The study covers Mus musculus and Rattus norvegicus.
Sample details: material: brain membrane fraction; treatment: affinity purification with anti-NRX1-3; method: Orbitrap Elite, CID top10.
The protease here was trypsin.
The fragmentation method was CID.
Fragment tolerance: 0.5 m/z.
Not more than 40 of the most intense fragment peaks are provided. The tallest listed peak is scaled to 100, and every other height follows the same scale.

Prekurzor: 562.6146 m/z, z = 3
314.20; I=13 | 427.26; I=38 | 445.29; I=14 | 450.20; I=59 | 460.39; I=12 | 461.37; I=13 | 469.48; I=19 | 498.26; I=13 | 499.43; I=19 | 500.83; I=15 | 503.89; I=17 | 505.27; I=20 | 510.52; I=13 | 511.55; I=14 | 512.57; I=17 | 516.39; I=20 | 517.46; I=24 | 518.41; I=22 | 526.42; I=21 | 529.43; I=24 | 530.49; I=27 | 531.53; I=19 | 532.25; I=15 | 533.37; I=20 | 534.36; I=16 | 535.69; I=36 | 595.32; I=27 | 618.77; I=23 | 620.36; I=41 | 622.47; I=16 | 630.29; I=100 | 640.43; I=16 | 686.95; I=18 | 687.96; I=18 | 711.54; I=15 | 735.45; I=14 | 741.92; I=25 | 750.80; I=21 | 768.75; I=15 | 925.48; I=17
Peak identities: y4 450.20; y6 620.36; y13++ 630.29; y14++ 686.95; y15++ 750.80; b3 314.20; b4 427.26; b6 595.32; b10++ 469.48; b13++ 618.77; b10-H2O++ 460.39
Peptide matches:
#1 GQQLPAPASSEGLGM[+15.9949]AR (prob. 0.90)
PTMs: oxidation on M15 | Molecular formula: C69H116N22O25S | Theoretical neutral mass: 1684.8203 Da | Share of listed intensity explained: 41% | Backbone bonds with an ion: 7 of 16 | Source protein: Neurexophilin (Nxph4, G3X9N5) | Protein positions: 47-63 | Neutral mass: 1684.822 Da | Stretches of unproven order: G1-Q2, P5-A6, P7-S10, G12-L13, G14-R17